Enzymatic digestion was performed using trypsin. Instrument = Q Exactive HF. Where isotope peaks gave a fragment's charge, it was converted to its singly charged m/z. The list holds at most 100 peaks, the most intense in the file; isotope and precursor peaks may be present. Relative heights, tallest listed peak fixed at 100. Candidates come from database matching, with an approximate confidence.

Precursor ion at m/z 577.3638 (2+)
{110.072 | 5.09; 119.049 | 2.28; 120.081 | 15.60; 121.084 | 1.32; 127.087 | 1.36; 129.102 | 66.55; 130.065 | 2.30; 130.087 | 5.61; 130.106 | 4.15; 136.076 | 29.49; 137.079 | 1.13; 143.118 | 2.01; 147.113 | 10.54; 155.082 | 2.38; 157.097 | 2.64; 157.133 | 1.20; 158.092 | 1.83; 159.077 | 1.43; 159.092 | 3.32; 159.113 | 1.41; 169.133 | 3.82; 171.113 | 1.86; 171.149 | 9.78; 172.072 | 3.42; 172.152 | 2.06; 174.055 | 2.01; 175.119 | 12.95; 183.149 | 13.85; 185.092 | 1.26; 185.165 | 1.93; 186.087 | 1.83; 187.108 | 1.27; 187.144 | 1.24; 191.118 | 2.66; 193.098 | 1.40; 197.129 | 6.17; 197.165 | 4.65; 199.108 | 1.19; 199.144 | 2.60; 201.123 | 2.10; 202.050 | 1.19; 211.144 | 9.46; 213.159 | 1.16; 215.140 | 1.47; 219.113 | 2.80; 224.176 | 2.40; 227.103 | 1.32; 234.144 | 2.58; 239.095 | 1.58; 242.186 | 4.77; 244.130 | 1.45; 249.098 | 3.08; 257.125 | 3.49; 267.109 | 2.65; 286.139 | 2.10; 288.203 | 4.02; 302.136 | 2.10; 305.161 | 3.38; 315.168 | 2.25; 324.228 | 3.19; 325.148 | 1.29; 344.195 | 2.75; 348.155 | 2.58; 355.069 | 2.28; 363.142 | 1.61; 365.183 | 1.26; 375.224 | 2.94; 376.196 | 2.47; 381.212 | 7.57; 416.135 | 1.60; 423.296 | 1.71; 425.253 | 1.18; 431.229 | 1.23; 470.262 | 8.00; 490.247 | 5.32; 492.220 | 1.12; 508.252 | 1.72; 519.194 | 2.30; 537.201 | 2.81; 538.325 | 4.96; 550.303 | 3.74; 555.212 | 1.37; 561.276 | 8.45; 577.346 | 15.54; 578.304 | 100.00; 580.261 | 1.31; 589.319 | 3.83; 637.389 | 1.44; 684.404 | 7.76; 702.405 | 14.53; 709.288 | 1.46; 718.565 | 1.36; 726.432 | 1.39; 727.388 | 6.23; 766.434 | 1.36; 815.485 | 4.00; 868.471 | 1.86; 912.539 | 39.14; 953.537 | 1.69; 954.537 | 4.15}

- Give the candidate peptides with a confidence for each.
  KIPILVDVEK (confident)

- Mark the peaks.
  y1-H2O	129.10
y1-NH3	130.09
y1-H2O 13C	130.11
y1	147.11
b2-H2O	224.18
b2	242.19
b6-NH3++	324.23
y3	375.22
int(PILV)	423.30
y4	490.25
int(PILVD)	538.33
y5	589.32
int(PILVDV)	637.39
y6	702.41
y7	815.49
y8	912.54

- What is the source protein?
  Carbohydrate kinase PfkB domain-containing protein (LOC100833701, I1I058), residues 167 to 176.

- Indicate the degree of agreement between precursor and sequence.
  The error is +1.1 ppm relative to the theoretical m/z of 577.3632.

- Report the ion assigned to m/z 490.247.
  The peak at m/z 490.247 comes from y4, that is, the last 4 residues (DVEK), charge 1+.